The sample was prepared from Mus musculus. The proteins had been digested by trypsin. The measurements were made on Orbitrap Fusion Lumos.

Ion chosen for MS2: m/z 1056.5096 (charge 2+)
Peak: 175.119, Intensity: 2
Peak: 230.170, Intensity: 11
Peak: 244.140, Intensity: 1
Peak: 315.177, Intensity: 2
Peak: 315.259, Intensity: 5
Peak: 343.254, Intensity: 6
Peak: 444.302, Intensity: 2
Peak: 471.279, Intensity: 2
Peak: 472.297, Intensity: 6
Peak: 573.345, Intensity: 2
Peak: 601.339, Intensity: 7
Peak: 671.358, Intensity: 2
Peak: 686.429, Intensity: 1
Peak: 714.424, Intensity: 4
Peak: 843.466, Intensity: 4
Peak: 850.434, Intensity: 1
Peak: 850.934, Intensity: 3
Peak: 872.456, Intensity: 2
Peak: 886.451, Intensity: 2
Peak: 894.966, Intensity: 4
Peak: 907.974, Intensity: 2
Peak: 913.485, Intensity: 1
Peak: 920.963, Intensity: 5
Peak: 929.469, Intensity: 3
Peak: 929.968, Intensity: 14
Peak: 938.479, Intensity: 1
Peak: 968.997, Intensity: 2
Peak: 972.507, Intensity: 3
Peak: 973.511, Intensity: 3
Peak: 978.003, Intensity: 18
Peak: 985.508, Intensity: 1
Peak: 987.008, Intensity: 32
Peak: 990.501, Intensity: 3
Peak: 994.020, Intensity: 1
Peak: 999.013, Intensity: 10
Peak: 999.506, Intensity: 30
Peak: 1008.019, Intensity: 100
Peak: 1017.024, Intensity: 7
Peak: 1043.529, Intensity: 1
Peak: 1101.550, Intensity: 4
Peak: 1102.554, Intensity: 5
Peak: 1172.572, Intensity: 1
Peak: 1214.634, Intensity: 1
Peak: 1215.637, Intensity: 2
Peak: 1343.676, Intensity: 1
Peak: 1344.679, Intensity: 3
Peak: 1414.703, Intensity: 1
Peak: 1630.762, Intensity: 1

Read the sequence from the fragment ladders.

The precursor has m/z 1056.5096 and charge 2+, which gives a neutral mass of 2111.005 Da.

Series: b; read from: N-terminus; start: a proton (1.007):
b1 343.254: +342.247 = L/I with the terminal +229.16
b2 472.297: +129.043 = E
b3 601.339: +129.042 = E
b4 714.424: +113.085 = L/I
b5 843.466: +129.042 = E
b6 972.507: +129.041 = E
b7 1101.550: +129.043 = E
b8 1214.634: +113.084 = L/I
b9 1343.676: +129.042 = E
b10 1414.703: +71.027 = A
Final b -> MH+ less water: 679.30 = a gap that this step does not resolve

Putting the steps together: (+229.16)-LEELEEELEA[gap 679.30]. This is not a full sequence. L stands for leucine or isoleucine, which have the same mass.

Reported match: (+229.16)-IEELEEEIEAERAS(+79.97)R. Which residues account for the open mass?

ERAS(+79.97)R weighs 679.280, for the gap of 679.30.
Whole peptide: calculated 2110.999 Da, measured 2111.005.

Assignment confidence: 99%
Peak labels:
y1	175.119
cleaved tag	230.170
y2-H3PO4	244.140
y3-H3PO4	315.177
a1	315.259
b1	343.254
a2	444.302
y4-H3PO4	471.279
b2	472.297
a3	573.345
b3	601.339
y6-H3PO4	671.358
a4	686.429
b4	714.424
b5	843.466
b12++	850.434
y8-H3PO4	913.485
b6	972.507
b6 13C	973.511
b7	1101.550
b7 13C	1102.554
b8	1214.634
b9	1343.676
b10	1414.703